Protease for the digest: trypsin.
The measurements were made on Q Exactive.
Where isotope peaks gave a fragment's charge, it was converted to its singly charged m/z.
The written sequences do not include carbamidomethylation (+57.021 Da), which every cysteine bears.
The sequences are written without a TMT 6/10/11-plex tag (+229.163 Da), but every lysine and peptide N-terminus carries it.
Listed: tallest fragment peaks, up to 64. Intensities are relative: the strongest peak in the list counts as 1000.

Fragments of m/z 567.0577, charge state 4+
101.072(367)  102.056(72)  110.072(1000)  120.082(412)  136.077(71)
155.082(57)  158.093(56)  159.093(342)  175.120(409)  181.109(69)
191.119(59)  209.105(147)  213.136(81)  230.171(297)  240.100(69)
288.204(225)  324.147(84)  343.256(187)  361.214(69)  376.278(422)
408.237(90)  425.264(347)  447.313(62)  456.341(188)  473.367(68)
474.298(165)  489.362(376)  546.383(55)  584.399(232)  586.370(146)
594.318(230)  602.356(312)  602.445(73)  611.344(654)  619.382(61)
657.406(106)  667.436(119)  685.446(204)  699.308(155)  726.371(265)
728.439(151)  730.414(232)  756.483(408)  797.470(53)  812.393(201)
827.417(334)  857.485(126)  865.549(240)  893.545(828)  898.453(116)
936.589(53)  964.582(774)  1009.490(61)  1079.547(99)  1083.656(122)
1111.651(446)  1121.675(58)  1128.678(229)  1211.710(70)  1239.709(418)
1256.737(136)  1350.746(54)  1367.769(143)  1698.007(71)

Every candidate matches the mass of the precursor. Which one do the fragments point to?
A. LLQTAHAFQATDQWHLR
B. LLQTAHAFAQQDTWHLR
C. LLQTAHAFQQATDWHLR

Candidate C: LLQTAHAFQQATDWHLR. The number of matched b and y ions is 14 for A, 14 for B and 18 for C.

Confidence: secure, 99%
Assigned peaks: 101.072 (Imm-Q), 110.072 (Imm-H), 120.082 (Imm-F), 158.093 (y1-NH3), 159.093 (Imm-W), 175.120 (y1), 181.109 (int AH-CO), 209.105 (int AH), 213.136 (y3 2+), 230.171 (whole tag), 288.204 (y2), 324.147 (int WH), 343.256 (b1), 408.237 (y3-NH3), 425.264 (y3), 456.341 (b2), 584.399 (b3), 594.318 (y4-NH3), 611.344 (y4), 667.436 (b4-H2O), 685.446 (b4), 726.371 (y5), 756.483 (b5), 827.417 (y6), 865.549 (a6), 893.545 (b6), 898.453 (y7), 936.589 (a7), 964.582 (b7), 1009.490 (y8-NH3), 1083.656 (a8), 1111.651 (b8), 1211.710 (a9), 1239.709 (b9), 1350.746 (b10-NH3), 1367.769 (b10)